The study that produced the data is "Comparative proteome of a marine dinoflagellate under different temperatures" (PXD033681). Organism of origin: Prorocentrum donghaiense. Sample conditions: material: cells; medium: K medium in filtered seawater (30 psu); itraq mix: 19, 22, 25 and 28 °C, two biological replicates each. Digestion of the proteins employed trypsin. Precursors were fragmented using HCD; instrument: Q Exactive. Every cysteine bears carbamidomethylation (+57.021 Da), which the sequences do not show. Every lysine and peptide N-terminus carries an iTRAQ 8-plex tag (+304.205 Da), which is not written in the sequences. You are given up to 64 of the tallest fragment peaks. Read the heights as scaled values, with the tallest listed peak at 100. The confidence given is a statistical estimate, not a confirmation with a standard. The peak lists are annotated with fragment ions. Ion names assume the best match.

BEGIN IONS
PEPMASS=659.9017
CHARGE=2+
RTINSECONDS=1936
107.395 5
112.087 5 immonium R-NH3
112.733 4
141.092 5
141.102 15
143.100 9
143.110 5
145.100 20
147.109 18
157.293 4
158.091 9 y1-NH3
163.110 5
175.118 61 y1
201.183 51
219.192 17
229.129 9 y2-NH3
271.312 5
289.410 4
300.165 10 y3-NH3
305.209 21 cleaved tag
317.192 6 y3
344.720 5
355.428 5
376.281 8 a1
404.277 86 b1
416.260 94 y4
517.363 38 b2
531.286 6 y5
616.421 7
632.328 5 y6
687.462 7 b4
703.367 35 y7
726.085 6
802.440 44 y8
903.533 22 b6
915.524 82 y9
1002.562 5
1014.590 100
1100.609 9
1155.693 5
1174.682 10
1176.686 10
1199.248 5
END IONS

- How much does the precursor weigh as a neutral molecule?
  1317.789 Da, the result of (m/z minus 1.00728) times 2.

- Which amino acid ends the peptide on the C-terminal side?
  Residue: arginine (R).

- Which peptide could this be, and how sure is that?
  - VLVATDVAAR, secure, 99%

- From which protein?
  RNA helicase (PCOR1329_LOCUS37663, A0ABN9TC46, Prorocentrum cordatum), residues 376 to 385 (not unique: other genes encoding it, 7).

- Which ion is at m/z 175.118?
  The peak at m/z 175.118 is y1: the last residue (R), charge 1+.